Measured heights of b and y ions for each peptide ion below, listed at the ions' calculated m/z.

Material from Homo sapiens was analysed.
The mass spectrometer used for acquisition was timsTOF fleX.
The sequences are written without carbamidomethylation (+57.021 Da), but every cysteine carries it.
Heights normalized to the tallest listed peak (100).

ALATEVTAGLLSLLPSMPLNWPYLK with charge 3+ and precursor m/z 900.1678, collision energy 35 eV
673.352 (rel. 26) y11^2
757.409 (rel. 13) b8
886.494 (rel. 60) y15^2
927.515 (rel. 38) b10
971.547 (rel. 100) y17^2
1030.572 (rel. 12) y8
1040.599 (rel. 27) b11
1127.631 (rel. 59) b12
1161.613 (rel. 68) y9
1240.715 (rel. 83) b13
1345.697 (rel. 12) y11
1537.884 (rel. 87) b16

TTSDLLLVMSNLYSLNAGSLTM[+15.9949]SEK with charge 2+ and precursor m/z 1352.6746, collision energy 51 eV
843.482 (rel. 17) b8
868.408 (rel. 30) y8
939.445 (rel. 37) y9
974.523 (rel. 100) b9
1053.488 (rel. 27) y10
1061.555 (rel. 42) b10
1166.572 (rel. 64) y11

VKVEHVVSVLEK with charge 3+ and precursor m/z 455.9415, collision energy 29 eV
878.509 (rel. 18) b8
910.536 (rel. 49) y8
977.578 (rel. 58) b9
1039.578 (rel. 38) y9
1138.647 (rel. 100) y10

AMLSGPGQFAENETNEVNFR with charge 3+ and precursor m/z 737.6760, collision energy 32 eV
664.341 (rel. 80) y5
876.403 (rel. 93) y15^2
879.432 (rel. 74) y7
889.424 (rel. 100) b9
948.430 (rel. 63) y17^2
960.461 (rel. 20) b10
1004.972 (rel. 59) y18^2
1008.474 (rel. 41) y8
1089.503 (rel. 41) b11
1122.517 (rel. 59) y9

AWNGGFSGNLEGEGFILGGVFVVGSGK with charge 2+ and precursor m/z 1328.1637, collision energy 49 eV
849.483 (rel. 68) y9
906.504 (rel. 27) y10
1004.458 (rel. 100) b10
1019.588 (rel. 73) y11
1132.672 (rel. 59) y12
1133.501 (rel. 59) b11

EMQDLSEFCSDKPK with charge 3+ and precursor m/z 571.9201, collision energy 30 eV
389.149 (rel. 100) b3
784.324 (rel. 42) b13^2
881.419 (rel. 88) y7
1010.461 (rel. 65) y8
1097.493 (rel. 21) y9

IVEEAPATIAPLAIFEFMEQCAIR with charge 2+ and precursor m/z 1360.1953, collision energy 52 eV
639.335 (rel. 100) b6
811.420 (rel. 35) b8
907.412 (rel. 61) y7
924.504 (rel. 20) b9
995.541 (rel. 64) b10
1054.481 (rel. 33) y8
1092.594 (rel. 89) b11
1183.523 (rel. 39) y9

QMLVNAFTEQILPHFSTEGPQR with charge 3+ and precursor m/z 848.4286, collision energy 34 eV
921.442 (rel. 32) y8
943.973 (rel. 87) y16^2
979.492 (rel. 29) y17^2
979.496 (rel. 100) b17^2
1036.513 (rel. 15) y18^2
1044.017 (rel. 45) b18^2

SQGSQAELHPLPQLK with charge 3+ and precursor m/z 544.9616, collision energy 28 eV
695.445 (rel. 60) y6
709.394 (rel. 100) y13^2
945.588 (rel. 16) y8
1074.631 (rel. 87) y9
1145.668 (rel. 49) y10
1273.726 (rel. 15) y11

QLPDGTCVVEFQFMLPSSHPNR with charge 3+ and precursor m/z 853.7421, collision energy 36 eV
795.380 (rel. 23) y13^2
907.474 (rel. 69) y8
974.464 (rel. 85) y16^2
1024.988 (rel. 16) y17^2
1038.515 (rel. 35) y9
1053.498 (rel. 84) y18^2
1099.509 (rel. 44) b10
1111.012 (rel. 66) y19^2
1159.538 (rel. 100) y20^2